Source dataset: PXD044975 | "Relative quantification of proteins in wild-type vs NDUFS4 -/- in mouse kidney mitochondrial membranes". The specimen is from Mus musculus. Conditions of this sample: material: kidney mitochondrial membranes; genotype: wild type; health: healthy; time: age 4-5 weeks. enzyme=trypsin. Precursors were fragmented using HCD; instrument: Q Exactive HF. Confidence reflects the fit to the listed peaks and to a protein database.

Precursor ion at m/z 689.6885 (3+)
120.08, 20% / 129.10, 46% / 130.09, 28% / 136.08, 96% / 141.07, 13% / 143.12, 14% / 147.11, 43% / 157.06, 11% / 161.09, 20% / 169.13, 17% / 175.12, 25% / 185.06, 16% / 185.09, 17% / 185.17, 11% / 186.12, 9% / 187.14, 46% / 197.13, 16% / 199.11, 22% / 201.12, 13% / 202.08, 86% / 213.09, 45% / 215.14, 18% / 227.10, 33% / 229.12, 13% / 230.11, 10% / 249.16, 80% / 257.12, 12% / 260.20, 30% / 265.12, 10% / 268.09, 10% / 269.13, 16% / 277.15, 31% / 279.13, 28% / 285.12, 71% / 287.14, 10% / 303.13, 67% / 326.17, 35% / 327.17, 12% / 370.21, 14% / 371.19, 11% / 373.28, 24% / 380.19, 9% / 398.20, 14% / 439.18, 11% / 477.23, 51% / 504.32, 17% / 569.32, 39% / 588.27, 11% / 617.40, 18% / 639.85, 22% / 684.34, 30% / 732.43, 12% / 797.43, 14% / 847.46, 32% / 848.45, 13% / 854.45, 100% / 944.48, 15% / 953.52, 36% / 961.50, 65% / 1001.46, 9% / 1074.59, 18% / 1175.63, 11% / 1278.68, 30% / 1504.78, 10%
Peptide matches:
  YLGTQPEPDIVGLDSGHIR - 0.99
Chemical formula: C91H143N25O30
Error: +0.2 ppm
Explained intensity: 34%
Bond coverage: 10 of 18
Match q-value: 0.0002
From protein: Thiosulfate sulfurtransferase (Tst, P52196)
Protein positions: 188-206
Neutral mass: 2066.044 Da
Residues whose order the peaks leave open: Y1-L2, G3-Q5, P6-E7, P8-D9, S15-I18
Ion assignments:
120.08, 20% [?] / 129.10, 46% [?] / 130.09, 28% [?] / 136.08, 96% [imm Y] / 141.07, 13% [?] / 143.12, 14% [?] / 147.11, 43% [?] / 157.06, 11% [?] / 161.09, 20% [?] / 169.13, 17% [?] / 175.12, 25% [y1] / 185.06, 16% [?] / 185.09, 17% [?] / 185.17, 11% [?] / 186.12, 9% [?] / 187.14, 46% [?] / 197.13, 16% [?] / 199.11, 22% [?] / 201.12, 13% [?] / 202.08, 86% [?] / 213.09, 45% [?] / 215.14, 18% [?] / 227.10, 33% [?] / 229.12, 13% [?] / 230.11, 10% [?] / 249.16, 80% [a2] / 257.12, 12% [?] / 260.20, 30% [?] / 265.12, 10% [?] / 268.09, 10% [?] / 269.13, 16% [int(GTQ-H2O)] / 277.15, 31% [b2] / 279.13, 28% [?] / 285.12, 71% [?] / 287.14, 10% [int(GTQ)] / 303.13, 67% [?] / 326.17, 35% [int(PDI)] / 327.17, 12% [?] / 370.21, 14% [?] / 371.19, 11% [?] / 373.28, 24% [?] / 380.19, 9% [?] / 398.20, 14% [?] / 439.18, 11% [int(PEPD)] / 477.23, 51% [?] / 504.32, 17% [?] / 569.32, 39% [y5] / 588.27, 11% [?] / 617.40, 18% [?] / 639.85, 22% [y12^2] / 684.34, 30% [y6] / 732.43, 12% [?] / 797.43, 14% [y7] / 847.46, 32% [?] / 848.45, 13% [?] / 854.45, 100% [y8] / 944.48, 15% [?] / 953.52, 36% [y9] / 961.50, 65% [?] / 1001.46, 9% [b9] / 1074.59, 18% [?] / 1175.63, 11% [?] / 1278.68, 30% [y12] / 1504.78, 10% [y14]